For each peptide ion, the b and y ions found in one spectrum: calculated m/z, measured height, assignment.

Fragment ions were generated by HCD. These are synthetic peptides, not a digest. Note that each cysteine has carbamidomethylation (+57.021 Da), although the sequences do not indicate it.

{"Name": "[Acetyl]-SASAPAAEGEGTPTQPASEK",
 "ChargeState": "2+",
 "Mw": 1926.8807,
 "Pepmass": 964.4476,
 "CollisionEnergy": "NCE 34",
 "ions": [[1569.74,110,"y16"],[1472.69,20,"y15"],[1401.65,60,"y14"],[1330.61,70,"y13"],[1201.57,160,"y12"],[1144.55,30,"y11"],[1015.51,170,"y10"],[958.48,60,"y9"],[857.44,500,"y8"],[785.37,90,"y16^2+"],[784.35,20,"b9"],[760.38,20,"y7"],[727.33,10,"b8"],[659.34,50,"y6"],[598.28,60,"b7"],[531.28,999,"y5"],[527.25,120,"b6"],[456.21,60,"b5"],[434.22,30,"y4"],[363.19,160,"y3"],[359.16,160,"b4"],[288.12,140,"b3"],[276.16,50,"y2"],[201.09,50,"b2"],[147.11,60,"y1"]]}

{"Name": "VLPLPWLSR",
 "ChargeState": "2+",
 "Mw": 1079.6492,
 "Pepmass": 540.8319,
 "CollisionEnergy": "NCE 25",
 "ions": [[868.50,659,"y7"],[771.45,30,"y6"],[658.37,579,"y5"],[561.31,10,"y4"],[491.30,60,"y8^2+"],[434.76,999,"y7^2+"],[423.30,20,"b4"],[386.23,10,"y6^2+"],[329.69,280,"y5^2+"],[310.21,40,"b3"],[213.16,200,"b2"]]}

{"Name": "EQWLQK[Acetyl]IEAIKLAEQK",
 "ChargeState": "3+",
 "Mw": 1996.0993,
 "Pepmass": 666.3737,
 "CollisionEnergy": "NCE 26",
 "ions": [[1312.78,30,"y11"],[1142.68,60,"y10"],[1029.59,100,"y9"],[926.00,20,"b15^2+"],[900.55,60,"y8"],[870.51,879,"y14^2+"],[855.44,10,"b6"],[829.51,40,"y7"],[777.47,829,"y13^2+"],[720.92,999,"y12^2+"],[716.43,90,"y6"],[685.33,10,"b5"],[656.90,679,"y11^2+"],[588.34,70,"y5"],[571.84,210,"y10^2+"],[557.27,30,"b4"],[515.30,120,"y9^2+"],[475.25,50,"y4"],[450.78,60,"y8^2+"],[444.19,90,"b3"],[428.22,40,"b6^2+"],[415.26,20,"y7^2+"],[404.21,20,"y3"],[358.72,40,"y6^2+"],[275.17,90,"y2"],[258.11,300,"b2"],[147.11,40,"y1"]]}

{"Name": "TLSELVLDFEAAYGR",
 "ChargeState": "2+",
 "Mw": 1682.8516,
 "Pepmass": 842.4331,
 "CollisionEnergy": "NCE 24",
 "ions": [[1469.73,120,"y13"],[1452.73,10,"b13"],[1382.70,50,"y12"],[1289.66,20,"b12"],[1253.65,170,"y11"],[1218.63,20,"b11"],[1147.59,30,"b10"],[1140.57,519,"y10"],[1041.50,999,"y9"],[1018.55,30,"b9"],[928.42,629,"y8"],[871.48,80,"b8"],[813.39,260,"y7"],[756.45,80,"b7"],[735.37,30,"y13^2+"],[666.32,150,"y6"],[643.37,240,"b6"],[627.33,20,"y11^2+"],[544.30,210,"b5"],[537.28,150,"y5"],[466.24,120,"y4"],[431.21,130,"b4"],[395.20,160,"y3"],[302.17,50,"b3"],[232.14,140,"y2"],[215.14,140,"b2"],[175.12,30,"y1"]]}

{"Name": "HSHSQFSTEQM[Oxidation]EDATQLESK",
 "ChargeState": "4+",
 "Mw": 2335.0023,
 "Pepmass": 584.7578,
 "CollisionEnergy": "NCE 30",
 "ions": [[1041.44,200,"b9"],[1020.48,579,"y9"],[912.40,70,"b8"],[891.44,939,"y8"],[811.35,100,"b7"],[780.80,220,"b13^2+"],[776.41,779,"y7"],[724.32,400,"b6"],[723.29,60,"b12^2+"],[705.38,859,"y6"],[658.77,200,"b11^2+"],[604.33,420,"y5"],[577.25,360,"b5"],[521.22,999,"b9^2+"],[476.27,519,"y4"],[456.70,100,"b8^2+"],[449.19,90,"b4"],[439.52,380,"b11^3+"],[406.18,230,"b7^2+"],[363.19,260,"y3"],[362.66,380,"b6^2+"],[362.16,180,"b3"],[289.13,310,"b5^2+"],[234.14,579,"y2"],[225.10,100,"b2"],[147.11,230,"y1"]]}

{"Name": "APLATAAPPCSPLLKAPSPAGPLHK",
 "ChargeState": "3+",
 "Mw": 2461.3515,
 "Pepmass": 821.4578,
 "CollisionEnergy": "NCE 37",
 "ions": [[1867.03,30,"y18"],[1769.97,70,"y17"],[1672.92,30,"y16"],[1512.89,50,"y15"],[1425.86,180,"y14"],[1328.80,30,"y13"],[1215.72,90,"y12"],[1102.64,220,"y11"],[1091.10,10,"y22^2+"],[1055.58,20,"y21^2+"],[1037.51,30,"b11"],[974.54,410,"y10"],[969.54,60,"y19^2+"],[956.52,70,"b20^2+"],[934.02,909,"y18^2+"],[903.50,709,"y9"],[885.49,250,"y17^2+"],[836.96,30,"y16^2+"],[806.45,110,"y8"],[756.95,20,"y15^2+"],[719.42,470,"y7"],[713.43,50,"y14^2+"],[693.39,30,"b8"],[622.37,70,"y6"],[608.36,10,"y12^2+"],[596.34,150,"b7"],[551.82,10,"y11^2+"],[551.33,340,"y5"],[525.30,270,"b6"],[494.31,210,"y4"],[454.27,240,"b5"],[452.26,20,"y9^2+"],[397.26,30,"y3"],[360.21,40,"y7^2+"],[353.22,380,"b4"],[284.17,430,"y2"],[282.18,999,"b3"],[169.10,889,"b2"],[147.11,40,"y1"]]}

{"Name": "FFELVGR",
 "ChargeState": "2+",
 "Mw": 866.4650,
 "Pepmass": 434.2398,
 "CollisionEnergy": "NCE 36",
 "ions": [[720.40,350,"y6"],[573.34,999,"y5"],[444.29,599,"y4"],[424.19,20,"b3"],[331.21,270,"y3"],[295.14,130,"b2"],[232.14,200,"y2"],[175.12,290,"y1"]]}

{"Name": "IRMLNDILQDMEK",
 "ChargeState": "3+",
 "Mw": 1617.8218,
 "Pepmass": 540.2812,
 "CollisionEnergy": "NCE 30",
 "ions": [[969.55,30,"b8"],[876.45,40,"y7"],[856.47,230,"b7"],[763.37,659,"y6"],[743.39,999,"b6"],[650.28,270,"y5"],[628.36,230,"b5"],[522.22,150,"y4"],[514.32,70,"b4"],[428.74,10,"b7^2+"],[407.20,70,"y3"],[401.23,20,"b3"],[382.19,40,"y6^2+"],[372.20,150,"b6^2+"],[314.68,30,"b5^2+"],[276.16,40,"y2"],[270.19,30,"b2"],[201.12,90,"b3^2+"],[147.11,70,"y1"]]}

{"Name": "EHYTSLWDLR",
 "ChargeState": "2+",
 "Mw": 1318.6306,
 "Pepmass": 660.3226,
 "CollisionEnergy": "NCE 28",
 "ions": [[1053.54,999,"y8"],[1032.44,110,"b8"],[917.42,10,"b7"],[890.47,679,"y7"],[789.43,350,"y6"],[731.34,40,"b6"],[702.39,140,"y5"],[618.25,20,"b5"],[595.80,290,"y9^2+"],[589.31,200,"y4"],[531.22,60,"b4"],[430.17,420,"b3"],[403.23,100,"y3"],[288.20,869,"y2"],[267.11,949,"b2"],[175.12,80,"y1"]]}

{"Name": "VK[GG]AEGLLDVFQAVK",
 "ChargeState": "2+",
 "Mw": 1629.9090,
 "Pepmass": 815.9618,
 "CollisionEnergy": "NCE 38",
 "ions": [[1289.71,999,"y12"],[1218.67,460,"y11"],[1186.65,60,"b10"],[1089.63,609,"y10"],[1039.58,200,"b9"],[1032.61,180,"y9"],[940.51,330,"b8"],[919.52,480,"y8"],[825.48,90,"b7"],[806.44,470,"y7"],[766.43,40,"y13^2+"],[712.40,230,"b6"],[691.41,629,"y6"],[645.36,70,"y12^2+"],[592.35,999,"y5"],[542.29,100,"b4"],[470.76,130,"b8^2+"],[445.28,500,"y4"],[413.25,340,"b3"],[317.22,490,"y3"],[246.18,270,"y2"],[147.11,509,"y1"]]}

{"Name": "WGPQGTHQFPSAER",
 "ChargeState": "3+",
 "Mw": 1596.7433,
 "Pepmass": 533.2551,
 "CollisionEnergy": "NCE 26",
 "ions": [[1129.54,20,"y10"],[971.47,20,"y8"],[834.41,70,"y7"],[764.35,40,"b7"],[706.35,999,"y6"],[677.83,539,"y12^2+"],[629.30,50,"y11^2+"],[565.27,170,"y10^2+"],[559.28,579,"y5"],[536.76,20,"y9^2+"],[520.24,40,"b9^2+"],[486.24,50,"y8^2+"],[469.22,20,"b4"],[462.23,40,"y4"],[446.71,70,"b8^2+"],[417.71,30,"y7^2+"],[382.68,40,"b7^2+"],[353.68,20,"y6^2+"],[280.15,120,"y5^2+"],[244.11,90,"b2"],[175.12,40,"y1"]]}